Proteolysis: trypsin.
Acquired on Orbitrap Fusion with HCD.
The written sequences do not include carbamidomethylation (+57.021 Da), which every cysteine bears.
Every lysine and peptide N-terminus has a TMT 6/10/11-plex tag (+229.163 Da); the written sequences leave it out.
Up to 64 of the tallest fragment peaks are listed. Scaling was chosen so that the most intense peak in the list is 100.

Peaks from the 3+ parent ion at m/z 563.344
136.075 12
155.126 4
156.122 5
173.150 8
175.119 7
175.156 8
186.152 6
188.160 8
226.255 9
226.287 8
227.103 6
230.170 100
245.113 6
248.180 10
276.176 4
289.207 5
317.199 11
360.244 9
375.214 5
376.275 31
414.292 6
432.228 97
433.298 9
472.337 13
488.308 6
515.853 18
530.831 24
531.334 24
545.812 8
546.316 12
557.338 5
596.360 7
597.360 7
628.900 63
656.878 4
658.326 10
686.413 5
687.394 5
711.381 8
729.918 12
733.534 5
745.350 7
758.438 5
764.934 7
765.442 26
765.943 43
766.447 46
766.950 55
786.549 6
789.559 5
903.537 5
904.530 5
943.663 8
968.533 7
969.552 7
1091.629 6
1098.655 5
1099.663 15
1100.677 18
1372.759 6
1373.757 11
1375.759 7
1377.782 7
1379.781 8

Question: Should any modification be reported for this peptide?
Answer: No modifications to list.

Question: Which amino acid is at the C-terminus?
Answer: It is lysine (K).

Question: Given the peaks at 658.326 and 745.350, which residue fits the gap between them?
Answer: The match is serine (S): gap 87.024, residue mass 87.032.

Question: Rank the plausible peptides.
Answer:
1. SDPESPIKK (0.99)

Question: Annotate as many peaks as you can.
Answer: {"230.170": "cleaved tag", "289.207": "a1", "317.199": "b1", "376.275": "y1", "432.228": "b2", "472.337": "y4(2+)", "515.853": "y5(2+)", "557.338": "precursor-H2O(3+)", "628.900": "y7(2+)", "656.878": "b8(2+)", "658.326": "b4", "686.413": "y8(2+)", "733.534": "y2", "745.350": "b5", "943.663": "y4"}

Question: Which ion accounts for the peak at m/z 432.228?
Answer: m/z 432.228, ion b2, the first 2 residues (SD), charge 1+.

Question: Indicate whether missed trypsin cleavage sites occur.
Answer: Total missed: 1 (after K8).

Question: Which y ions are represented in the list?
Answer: y1, y2, y4, y5, y7 and y8.